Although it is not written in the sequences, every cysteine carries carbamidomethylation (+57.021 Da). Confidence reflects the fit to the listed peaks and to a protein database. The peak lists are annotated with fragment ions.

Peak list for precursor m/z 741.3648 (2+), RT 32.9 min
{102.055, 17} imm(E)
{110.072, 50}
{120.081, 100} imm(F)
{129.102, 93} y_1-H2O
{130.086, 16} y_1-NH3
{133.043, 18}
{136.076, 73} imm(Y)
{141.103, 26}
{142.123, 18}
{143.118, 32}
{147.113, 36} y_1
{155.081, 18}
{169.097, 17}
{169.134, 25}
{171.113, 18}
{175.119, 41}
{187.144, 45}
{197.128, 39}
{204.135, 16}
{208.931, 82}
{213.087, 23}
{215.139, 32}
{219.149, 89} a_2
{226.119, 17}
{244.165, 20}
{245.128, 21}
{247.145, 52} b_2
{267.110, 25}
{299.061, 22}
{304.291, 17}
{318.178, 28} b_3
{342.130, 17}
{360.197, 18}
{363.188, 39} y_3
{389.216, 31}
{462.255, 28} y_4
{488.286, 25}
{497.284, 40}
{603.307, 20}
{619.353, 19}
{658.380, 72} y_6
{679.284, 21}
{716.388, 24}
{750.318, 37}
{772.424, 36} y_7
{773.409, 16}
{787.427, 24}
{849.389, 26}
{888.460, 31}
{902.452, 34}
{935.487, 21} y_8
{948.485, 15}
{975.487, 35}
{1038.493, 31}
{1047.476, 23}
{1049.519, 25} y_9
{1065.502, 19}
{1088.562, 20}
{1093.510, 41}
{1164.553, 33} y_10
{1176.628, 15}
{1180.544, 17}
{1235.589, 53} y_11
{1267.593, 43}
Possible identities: {"VFADNYNPVVSEK": "confident"}
Error: -3.2 ppm | Matched intensity: 39% | Protein: Putative myosin regulatory light chain (TGGT1_315780, A0A125YT28) | Location: 118-130 | Species: Toxoplasma gondii | Observed mass: 1480.715 Da

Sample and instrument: The biological source of the sample is Toxoplasma gondii GT1. Sample details: material: tachyzoites. The digestion used trypsin. Acquisition was done on Q Exactive.